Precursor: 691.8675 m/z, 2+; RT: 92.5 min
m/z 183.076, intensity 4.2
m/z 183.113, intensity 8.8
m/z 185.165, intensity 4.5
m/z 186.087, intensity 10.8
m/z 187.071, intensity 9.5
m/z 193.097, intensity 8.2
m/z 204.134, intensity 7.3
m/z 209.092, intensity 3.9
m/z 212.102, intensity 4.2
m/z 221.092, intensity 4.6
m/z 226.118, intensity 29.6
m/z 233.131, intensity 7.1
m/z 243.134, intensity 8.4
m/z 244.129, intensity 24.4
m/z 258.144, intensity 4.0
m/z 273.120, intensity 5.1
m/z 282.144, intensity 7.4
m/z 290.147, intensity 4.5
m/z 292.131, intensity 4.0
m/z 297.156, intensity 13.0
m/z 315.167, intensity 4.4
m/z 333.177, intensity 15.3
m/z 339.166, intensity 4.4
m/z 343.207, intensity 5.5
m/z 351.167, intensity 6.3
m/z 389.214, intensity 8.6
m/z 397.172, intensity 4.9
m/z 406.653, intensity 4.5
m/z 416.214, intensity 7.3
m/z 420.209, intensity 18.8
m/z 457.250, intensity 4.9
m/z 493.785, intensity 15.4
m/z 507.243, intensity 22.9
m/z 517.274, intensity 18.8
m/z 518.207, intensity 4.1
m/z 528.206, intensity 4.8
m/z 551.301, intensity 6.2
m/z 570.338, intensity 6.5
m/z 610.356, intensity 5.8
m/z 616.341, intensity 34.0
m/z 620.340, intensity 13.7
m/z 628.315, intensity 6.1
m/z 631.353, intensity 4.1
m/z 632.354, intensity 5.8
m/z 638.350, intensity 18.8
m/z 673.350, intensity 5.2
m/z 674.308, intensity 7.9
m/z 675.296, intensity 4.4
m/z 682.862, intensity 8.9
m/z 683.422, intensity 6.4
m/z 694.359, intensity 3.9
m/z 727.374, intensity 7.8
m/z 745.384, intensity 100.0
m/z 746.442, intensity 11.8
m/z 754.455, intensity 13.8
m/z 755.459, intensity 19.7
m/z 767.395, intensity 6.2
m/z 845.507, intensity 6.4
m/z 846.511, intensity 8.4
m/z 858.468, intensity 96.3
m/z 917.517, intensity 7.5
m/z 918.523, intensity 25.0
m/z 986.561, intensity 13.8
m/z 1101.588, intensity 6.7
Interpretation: [Glu->pyro-Glu]-EVADKIEVQVDR
Probability: 75%
Peak identities: {"745.384": "y6", "858.468": "y7", "616.341": "y5", "244.129": "internal-DK", "517.274": "y4", "638.350": "b6", "493.785": "y8++", "986.561": "y8", "620.340": "b6-H2O", "187.071": "internal-AD", "682.862": "precursor-H2O++", "183.113": "a2", "389.214": "y3", "243.134": "internal-IE", "193.097": "b2-H2O", "727.374": "y6-H2O", "282.144": "b3", "1101.588": "y9", "767.395": "b7", "551.301": "y9++", "610.356": "a6", "273.120": "y2-NH3", "397.172": "b4", "290.147": "y2", "315.167": "internal-ADK"}

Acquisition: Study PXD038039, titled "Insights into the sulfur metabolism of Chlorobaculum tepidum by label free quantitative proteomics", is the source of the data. Sample: Chlorobaculum tepidum TLS. Sample conditions: material: whole cell lysate; time: 20 hours post incubation. The proteins were cleaved with trypsin. Fragmented by HCD.